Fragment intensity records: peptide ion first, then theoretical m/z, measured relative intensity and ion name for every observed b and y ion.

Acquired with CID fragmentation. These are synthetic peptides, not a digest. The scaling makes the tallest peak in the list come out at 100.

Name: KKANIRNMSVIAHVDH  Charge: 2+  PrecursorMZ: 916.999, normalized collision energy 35
271.104; 1 "y2"
328.234; 1 "b3"
370.172; 2 "y3"
439.230; 1 "y8²⁺"
442.277; 1 "b4"
507.231; 2 "y4"
522.293; 1 "b9²⁺"
555.361; 1 "b5"
578.268; 5 "y5"
628.369; 1 "b11²⁺"
639.822; 1 "y11²⁺"
691.352; 4 "y6"
696.364; 1 "y12²⁺"
711.462; 1 "b6"
732.417; 7 "b13²⁺"
753.386; 1 "y13²⁺"
781.951; 18 "b14²⁺"
788.904; 3 "y14²⁺"
790.421; 2 "y7"
825.505; 2 "b7"
839.464; 100 "b15²⁺"
877.453; 2 "y8"
956.546; 1 "b8"
1008.493; 1 "y9"
1043.578; 1 "b9"
1122.536; 1 "y10"
1142.646; 4 "b10"
1255.730; 10 "b11"
1278.637; 1 "y11"
1326.767; 7 "b12"
1391.721; 1 "y12"
1463.826; 4 "b13"
1562.895; 3 "b14"
1576.801; 1 "y14"
1677.922; 3 "b15"

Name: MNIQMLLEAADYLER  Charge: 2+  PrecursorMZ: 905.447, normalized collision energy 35
304.162; 9 "y2"
359.175; 5 "b3"
417.246; 17 "y3"
419.209; 1 "y7²⁺"
487.233; 7 "b4"
540.272; 3 "y9²⁺"
580.309; 31 "y4"
596.814; 1 "y10²⁺"
618.274; 12 "b5"
662.334; 2 "y11²⁺"
695.336; 78 "y5"
726.364; 5 "y12²⁺"
731.358; 19 "b6"
766.373; 79 "y6"
782.906; 12 "y13²⁺"
837.410; 87 "y7"
839.927; 4 "y14²⁺"
844.442; 32 "b7"
966.453; 100 "y8"
973.485; 28 "b8"
1044.522; 44 "b9"
1079.537; 72 "y9"
1115.559; 43 "b10"
1192.621; 41 "y10"
1230.586; 16 "b11"
1323.661; 28 "y11"
1393.649; 19 "b12"
1451.720; 16 "y12"
1506.733; 15 "b13"
1564.804; 5 "y13"
1635.776; 6 "b14"
1678.847; 1 "y14"

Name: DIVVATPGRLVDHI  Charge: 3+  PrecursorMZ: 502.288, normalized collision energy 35
192.598; 1 "y3²⁺"
269.161; 1 "y2"
298.674; 1 "y5²⁺"
376.724; 1 "y6²⁺"
384.188; 1 "y3"
427.255; 15 "b4"
483.256; 1 "y4"
511.803; 1 "b10²⁺"
596.340; 1 "y5"
599.340; 2 "b6"
618.851; 1 "b12²⁺"
638.872; 100 "y12²⁺"
687.380; 3 "b13²⁺"
695.414; 1 "y13²⁺"
696.393; 1 "b7"
752.441; 1 "y6"
753.414; 1 "b8"
809.463; 1 "y7"
906.516; 1 "y8"
909.515; 1 "b9"
1007.563; 1 "y9"
1022.599; 1 "b10"
1078.600; 1 "y10"
1121.668; 1 "b11"
1236.695; 1 "b12"

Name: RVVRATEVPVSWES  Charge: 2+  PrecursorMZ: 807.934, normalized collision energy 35
235.092; 1 "y2"
256.177; 1 "b2"
355.245; 2 "b3"
406.741; 10 "b7²⁺"
421.172; 3 "y3"
456.275; 7 "b8²⁺"
504.801; 10 "b9²⁺"
508.204; 3 "y4"
511.346; 4 "b4"
554.335; 20 "b10²⁺"
582.383; 4 "b5"
597.851; 17 "b11²⁺"
607.272; 1 "y5"
680.349; 3 "y12²⁺"
683.431; 2 "b6"
690.891; 29 "b12²⁺"
704.325; 29 "y6"
755.412; 100 "b13²⁺"
812.474; 3 "b7"
911.542; 20 "b8"
932.436; 1 "y8"
1008.595; 1 "b9"
1033.484; 1 "y9"
1104.521; 1 "y10"
1107.663; 2 "b10"
1194.695; 1 "b11"
1260.622; 2 "y11"
1359.690; 3 "y12"
1380.775; 1 "b12"
1458.759; 5 "y13"
1509.817; 1 "b13"

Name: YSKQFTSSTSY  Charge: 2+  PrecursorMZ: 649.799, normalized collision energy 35
182.081; 1 "y1"
251.103; 24 "b2"
269.113; 66 "y2"
370.161; 24 "y3"
378.190; 1 "b6²⁺"
379.198; 16 "b3"
457.193; 27 "y4"
465.222; 5 "b8²⁺"
507.256; 43 "b4"
515.746; 16 "b9²⁺"
524.751; 6 "y9²⁺"
544.225; 60 "y5"
559.262; 50 "b10²⁺"
568.267; 7 "y10²⁺"
654.325; 7 "b5"
755.372; 100 "b6"
792.341; 31 "y7"
842.404; 58 "b7"
920.400; 24 "y8"
929.436; 37 "b8"
1030.484; 74 "b9"
1048.495; 44 "y9"
1117.516; 26 "b10"
1135.527; 11 "y10"

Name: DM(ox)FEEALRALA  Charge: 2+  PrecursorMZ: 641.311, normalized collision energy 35
203.139; 2 "y2"
263.070; 3 "b2"
272.184; 1 "y5²⁺"
274.176; 2 "y3"
372.224; 1 "y7²⁺"
410.138; 2 "b3"
430.277; 16 "y4"
436.745; 1 "y8²⁺"
510.280; 1 "y9²⁺"
539.181; 6 "b4"
540.245; 100 "b9²⁺"
543.361; 5 "y5"
596.787; 100 "b10²⁺"
614.398; 4 "y6"
668.223; 2 "b5"
739.260; 6 "b6"
743.441; 5 "y7"
852.344; 21 "b7"
872.484; 3 "y8"
1008.445; 11 "b8"
1019.552; 6 "y9"
1079.483; 34 "b9"
1166.587; 1 "y10"
1192.567; 1 "b10"

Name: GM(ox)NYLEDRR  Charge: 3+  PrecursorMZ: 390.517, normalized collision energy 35
166.114; 3 "y2²⁺"
175.119; 1 "y1"
205.064; 6 "b2"
223.627; 5 "y3²⁺"
288.148; 5 "y4²⁺"
319.107; 1 "b3"
331.220; 2 "y2"
344.690; 10 "y5²⁺"
426.222; 10 "y6²⁺"
446.247; 1 "y3"
482.170; 1 "b4"
483.244; 100 "y7²⁺"
498.216; 1 "b8²⁺"
556.761; 1 "y8²⁺"
595.254; 1 "b5"
724.297; 1 "b6"
839.324; 1 "b7"